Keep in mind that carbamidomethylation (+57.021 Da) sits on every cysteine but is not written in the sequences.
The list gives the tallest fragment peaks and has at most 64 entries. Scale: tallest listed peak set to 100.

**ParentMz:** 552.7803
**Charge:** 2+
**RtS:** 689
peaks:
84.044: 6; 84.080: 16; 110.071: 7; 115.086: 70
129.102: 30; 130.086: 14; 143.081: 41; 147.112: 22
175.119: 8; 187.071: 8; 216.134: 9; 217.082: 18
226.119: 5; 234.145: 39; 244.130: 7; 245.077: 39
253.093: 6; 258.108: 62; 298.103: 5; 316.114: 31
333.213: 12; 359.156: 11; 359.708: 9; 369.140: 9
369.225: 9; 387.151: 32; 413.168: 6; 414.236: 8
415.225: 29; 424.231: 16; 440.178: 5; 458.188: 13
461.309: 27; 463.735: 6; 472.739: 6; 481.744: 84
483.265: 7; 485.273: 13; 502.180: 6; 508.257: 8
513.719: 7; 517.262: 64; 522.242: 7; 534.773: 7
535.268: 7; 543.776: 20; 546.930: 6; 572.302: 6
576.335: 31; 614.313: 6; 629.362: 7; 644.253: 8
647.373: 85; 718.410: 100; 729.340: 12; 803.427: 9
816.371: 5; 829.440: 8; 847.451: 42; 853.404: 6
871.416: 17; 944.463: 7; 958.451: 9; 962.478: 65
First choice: AADEAAN[Deamidated]KVSK [very strong, 99%]
Formula: C45H77N13O19; Precursor error: +0.2 ppm; Matched intensity: 89%; Backbone bonds with an ion: 10 of 10; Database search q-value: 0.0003; Neutral mass: 1103.546 Da; Residues the ladder does not order: none
Ion assignments:
  84.044 Imm-E-H2O
  84.080 Imm-K-NH3
  115.086 a2
  129.102 y1-H2O
  130.086 y1-NH3
  143.081 b2
  147.112 y1
  187.071 internal-AD
  216.134 y2-H2O
  217.082 internal-DE-CO
  234.145 y2
  244.130 internal-N[Deamidated]K
  245.077 internal-DE
  258.108 b3
  298.103 internal-ADE-H2O
  316.114 internal-ADE
  333.213 y3
  359.156 a4
  359.708 y7(2+)
  369.140 b4-H2O
  387.151 b4
  414.236 internal-AN[Deamidated]KV
  415.225 y8-H2O(2+)
  424.231 y8(2+)
  440.178 b5-H2O
  458.188 b5
  461.309 y4
  472.739 y9-H2O(2+)
  481.744 y9(2+)
  508.257 y10-H2O(2+)
  517.262 y10(2+)
  543.776 precursor-H2O(2+)
  576.335 y5
  629.362 y6-H2O
  644.253 b7
  647.373 y6
  718.410 y7
  829.440 y8-H2O
  847.451 y8
  853.404 b9-H2O
  871.416 b9
  944.463 y9-H2O
  958.451 b10
  962.478 y9

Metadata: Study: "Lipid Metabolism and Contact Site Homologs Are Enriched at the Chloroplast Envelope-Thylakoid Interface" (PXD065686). The sample comes from Lathyrus oleraceus. Recorded for this sample: material: chloroplast membrane fraction; extract: sucrose gradient membrane fraction, in-gel tryptic digest. Digestion protease: trypsin. Instrument: Orbitrap Eclipse.